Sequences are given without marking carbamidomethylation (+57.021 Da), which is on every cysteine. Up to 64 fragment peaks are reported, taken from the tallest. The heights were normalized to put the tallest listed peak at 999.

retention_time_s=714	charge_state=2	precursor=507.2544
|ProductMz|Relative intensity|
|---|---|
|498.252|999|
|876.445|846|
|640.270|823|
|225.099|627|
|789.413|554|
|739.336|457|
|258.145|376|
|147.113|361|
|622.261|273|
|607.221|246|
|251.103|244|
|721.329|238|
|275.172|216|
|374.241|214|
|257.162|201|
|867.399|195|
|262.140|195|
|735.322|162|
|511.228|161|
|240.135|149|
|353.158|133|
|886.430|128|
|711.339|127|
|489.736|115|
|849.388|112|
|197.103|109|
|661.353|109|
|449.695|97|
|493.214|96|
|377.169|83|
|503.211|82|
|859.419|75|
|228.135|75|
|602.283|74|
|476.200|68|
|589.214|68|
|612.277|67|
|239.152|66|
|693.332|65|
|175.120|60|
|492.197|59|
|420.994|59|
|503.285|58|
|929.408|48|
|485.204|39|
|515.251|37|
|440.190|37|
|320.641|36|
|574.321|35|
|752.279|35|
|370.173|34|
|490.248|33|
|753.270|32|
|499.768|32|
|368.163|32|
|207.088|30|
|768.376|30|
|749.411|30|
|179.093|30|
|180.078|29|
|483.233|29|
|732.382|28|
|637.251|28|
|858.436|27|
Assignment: HSGASAEVQK - confident
Modifications: none
Molecular formula: C41H68N14O16
Share of listed intensity explained: 76%
Cleavages seen: 8 of 9
Protein's organism: Homo sapiens
Residues the ladder does not order: G3-A4
Peak identities: [(147.113, "y1"), (197.103, "a2"), (207.088, "b2-H2O"), (225.099, "b2"), (228.135, "VQ internal"), (257.162, "y2-H2O"), (258.145, "y2-NH3"), (275.172, "y2"), (320.641, "b7²⁺"), (353.158, "b4"), (370.173, "b8²⁺"), (374.241, "y3"), (440.190, "b5"), (483.233, "a6"), (493.214, "b6-H2O"), (498.252, "precursor-H2O²⁺"), (503.285, "y4"), (511.228, "b6"), (574.321, "y5"), (612.277, "a7"), (622.261, "b7-H2O"), (640.270, "b7"), (661.353, "y6"), (711.339, "a8"), (721.329, "b8-H2O"), (739.336, "b8"), (789.413, "y8"), (849.388, "b9-H2O"), (858.436, "y9-H2O"), (859.419, "y9-NH3"), (867.399, "b9"), (876.445, "y9")]

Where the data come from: Source organism: Homo sapiens. Sample details: strain: HEK293T; material: virus-like particles; genotype: GAG-eDHFR bait; treatment: methotrexate-linked tamoxifen. For digestion, trypsin was used. Fragmentation = HCD.